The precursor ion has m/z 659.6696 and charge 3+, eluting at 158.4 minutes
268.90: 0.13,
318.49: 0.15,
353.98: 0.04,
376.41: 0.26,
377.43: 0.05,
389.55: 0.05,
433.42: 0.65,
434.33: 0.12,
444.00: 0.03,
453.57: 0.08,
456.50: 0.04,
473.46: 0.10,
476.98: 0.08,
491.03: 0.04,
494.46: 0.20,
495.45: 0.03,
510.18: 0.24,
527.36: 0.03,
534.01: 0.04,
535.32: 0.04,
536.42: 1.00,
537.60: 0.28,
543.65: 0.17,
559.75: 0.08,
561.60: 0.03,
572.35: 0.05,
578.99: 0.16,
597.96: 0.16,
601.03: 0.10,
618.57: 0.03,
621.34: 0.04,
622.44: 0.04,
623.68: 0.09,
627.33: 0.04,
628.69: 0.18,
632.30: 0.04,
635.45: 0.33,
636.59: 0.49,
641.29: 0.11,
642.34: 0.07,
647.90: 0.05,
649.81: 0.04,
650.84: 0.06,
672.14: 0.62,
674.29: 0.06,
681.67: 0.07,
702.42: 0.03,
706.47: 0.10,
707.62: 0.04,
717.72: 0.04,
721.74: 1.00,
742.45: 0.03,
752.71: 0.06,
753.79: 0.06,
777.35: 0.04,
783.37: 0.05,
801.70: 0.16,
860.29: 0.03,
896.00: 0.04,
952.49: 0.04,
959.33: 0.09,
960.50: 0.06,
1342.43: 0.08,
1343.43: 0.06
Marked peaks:
  376.41 y(1) +K[+229.1629]
  536.42 y(2) +C[+57.0215]
  268.90 y(2)++
  635.45 y(3) +V
  318.49 y(3)++
  706.47 y(4) +A
  353.98 y(4)++
  777.35 y(5) +A
  453.57 y(6)++ +Q
  559.75 y(8)++ +VL
  896.00 y(15)++
  527.36 b(6)
  674.29 b(7) +F
  860.29 b(9) +DA
  959.33 b(10) +V
  601.03 b(12)++ +LQ
  636.59 b(13)++ +A
  672.14 b(14)++ +A
  721.74 b(15)++ +V
  801.70 b(16)++ +C[+57.0215]
  627.33 b(13)-H2O++
  510.18 y(7)++ or b(6)-NH3
  377.43 y(1) M+1
  537.60 y(2) M+1
  707.62 y(4) M+1
  960.50 b(10) M+1
Interpretation: DAPEGGFDAVLQAAVC[+57.0215]K[+229.1629] - 99%
Chemical formula: C83[13C]4H138N21[15N]O28S
Precursor error: -0.3 ppm
Share of listed intensity explained: 63%
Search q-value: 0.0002
From protein: Integrin beta-5 (Itgb5, O70309)
Organism: Mus musculus
Stretches of unproven order: D1-A2, P3-G6, D8-A9

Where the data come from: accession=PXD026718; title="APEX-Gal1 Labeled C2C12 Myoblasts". The sample was prepared from Mus musculus. Conditions of this sample: strain: C2C12; material: myoblast cells; treatment: APEX-galectin-1 proximity labeling; extract: streptavidin enrichment of biotinylated proteins. Proteolysis was carried out with trypsin. Fragmentation was carried out by CID, with Orbitrap Fusion as the instrument. MS2 resolution: low (0.5 m/z tolerance).